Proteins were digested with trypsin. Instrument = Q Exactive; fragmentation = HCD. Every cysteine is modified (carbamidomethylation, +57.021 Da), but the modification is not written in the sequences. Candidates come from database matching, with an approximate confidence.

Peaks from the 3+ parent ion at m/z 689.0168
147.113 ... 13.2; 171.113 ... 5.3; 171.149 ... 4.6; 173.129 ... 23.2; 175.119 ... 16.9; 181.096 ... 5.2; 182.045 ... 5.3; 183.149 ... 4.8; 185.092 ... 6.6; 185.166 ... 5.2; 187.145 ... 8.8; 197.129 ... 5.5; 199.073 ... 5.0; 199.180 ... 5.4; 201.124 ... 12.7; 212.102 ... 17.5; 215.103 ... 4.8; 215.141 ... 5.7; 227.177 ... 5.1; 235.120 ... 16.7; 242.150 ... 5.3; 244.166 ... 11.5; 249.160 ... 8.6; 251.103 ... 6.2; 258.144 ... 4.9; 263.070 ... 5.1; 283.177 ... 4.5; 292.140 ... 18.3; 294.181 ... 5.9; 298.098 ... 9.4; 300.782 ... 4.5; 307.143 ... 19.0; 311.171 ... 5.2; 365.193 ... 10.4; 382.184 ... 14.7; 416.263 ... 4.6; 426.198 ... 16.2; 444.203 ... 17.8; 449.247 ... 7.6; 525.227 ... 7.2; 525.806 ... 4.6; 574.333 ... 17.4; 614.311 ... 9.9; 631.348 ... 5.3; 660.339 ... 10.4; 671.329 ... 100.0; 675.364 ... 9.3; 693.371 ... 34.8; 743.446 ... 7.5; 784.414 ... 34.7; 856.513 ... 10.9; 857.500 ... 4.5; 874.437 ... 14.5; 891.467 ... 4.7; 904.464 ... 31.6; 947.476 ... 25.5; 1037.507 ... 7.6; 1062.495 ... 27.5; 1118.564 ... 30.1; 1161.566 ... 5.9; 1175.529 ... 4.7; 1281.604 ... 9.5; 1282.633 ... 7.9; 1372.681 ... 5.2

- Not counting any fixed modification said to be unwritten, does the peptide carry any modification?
  None.

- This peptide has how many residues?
  Length: 18 residues.

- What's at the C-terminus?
  K = lysine.

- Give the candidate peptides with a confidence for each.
  FPHPTLPNVDYIGGLHCK
Assignment confidence: high
Other possibilities: none

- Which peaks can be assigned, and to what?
  147.11 (y1); 171.11 (int(IG)); 187.15 (int(TL-CO)); 197.13 (int(TL-H2O)); 212.10 (int(PN)); 215.10 (int(VD)); 215.14 (int(TL)); 235.12 (int(PH)); 298.10 (int(HC)); 307.14 (y2); 311.17 (int(PNV)); 365.19 (int(GGLH)); 382.18 (b3); 426.20 (int(PNVD)); 444.20 (y3); 449.25 (int(HPTL)); 614.31 (y5); 671.33 (y6); 675.36 (b6-H2O); 693.37 (b6); 784.41 (y7); 904.46 (b8); 947.48 (y8); 1062.50 (y9); 1118.56 (b10); 1161.57 (y10); 1372.68 (y12)

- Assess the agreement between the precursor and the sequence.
  By calculation the m/z is 689.0156, which means an error of +1.7 ppm.

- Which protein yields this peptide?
  UDP-glucuronosyltransferase 2B2 (Ugt2b, P08541), residues 267 to 284; number of other genes with the same peptide: 2.